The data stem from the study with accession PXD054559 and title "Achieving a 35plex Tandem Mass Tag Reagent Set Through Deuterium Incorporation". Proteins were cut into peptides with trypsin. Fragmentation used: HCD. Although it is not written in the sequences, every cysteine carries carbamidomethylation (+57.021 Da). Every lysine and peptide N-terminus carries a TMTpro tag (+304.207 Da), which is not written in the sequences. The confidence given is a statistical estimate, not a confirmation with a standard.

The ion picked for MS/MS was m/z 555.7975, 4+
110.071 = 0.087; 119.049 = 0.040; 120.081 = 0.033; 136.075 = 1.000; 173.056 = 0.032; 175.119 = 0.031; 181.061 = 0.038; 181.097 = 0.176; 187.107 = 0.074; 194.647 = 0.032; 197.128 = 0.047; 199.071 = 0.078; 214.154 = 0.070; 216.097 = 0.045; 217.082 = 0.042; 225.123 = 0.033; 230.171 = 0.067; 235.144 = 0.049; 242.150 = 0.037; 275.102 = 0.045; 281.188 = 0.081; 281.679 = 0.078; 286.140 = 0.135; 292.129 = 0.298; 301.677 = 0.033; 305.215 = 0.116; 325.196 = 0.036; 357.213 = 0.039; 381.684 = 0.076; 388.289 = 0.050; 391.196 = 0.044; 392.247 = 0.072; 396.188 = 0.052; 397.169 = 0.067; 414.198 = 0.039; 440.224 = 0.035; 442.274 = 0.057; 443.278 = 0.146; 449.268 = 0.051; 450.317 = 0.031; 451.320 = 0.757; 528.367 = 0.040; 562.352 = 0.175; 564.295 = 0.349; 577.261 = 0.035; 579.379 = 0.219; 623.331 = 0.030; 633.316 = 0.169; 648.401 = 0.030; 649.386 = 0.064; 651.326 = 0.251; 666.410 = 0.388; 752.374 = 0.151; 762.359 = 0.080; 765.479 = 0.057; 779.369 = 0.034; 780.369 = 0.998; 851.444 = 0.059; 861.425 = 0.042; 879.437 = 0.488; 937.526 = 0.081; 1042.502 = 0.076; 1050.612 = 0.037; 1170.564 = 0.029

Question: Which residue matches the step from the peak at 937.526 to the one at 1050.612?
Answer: Gap: 113.086 | Match: leucine or isoleucine (L/I) | Residue mass: 113.084

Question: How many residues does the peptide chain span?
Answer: 15 amino acid residues.

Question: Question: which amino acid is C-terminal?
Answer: Lysine, symbol K.

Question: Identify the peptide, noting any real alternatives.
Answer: SGDSEVYQLGDVSQK
Confidence in the match: firm

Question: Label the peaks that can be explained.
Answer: 136.075 = imm(Y); 173.056 = int. GD; 187.107 = int. VS; 199.071 = int. SE-H2O; 214.154 = int. QL-CO; 216.097 = int. SQ; 217.082 = int. SE; 242.150 = int. QL; 281.679 = y2-NH3++; 286.140 = int. LGD; 292.129 = int. YQ; 305.215 = tag ion; 325.196 = y3-NH3++; 391.196 = int. VYQ; 392.247 = b1; 414.198 = int. QLGD; 449.268 = b2; 451.320 = y1; 562.352 = y2-NH3; 564.295 = b3; 579.379 = y2; 623.331 = a4; 633.316 = b4-H2O; 648.401 = y3-H2O; 649.386 = y3-NH3; 651.326 = b4; 666.410 = y3; 752.374 = a5; 762.359 = b5-H2O; 765.479 = y4; 780.369 = b5; 851.444 = a6; 861.425 = b6-H2O; 879.437 = b6; 937.526 = y6; 1042.502 = b7; 1050.612 = y7; 1170.564 = b8

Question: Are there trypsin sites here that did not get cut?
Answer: No site was missed.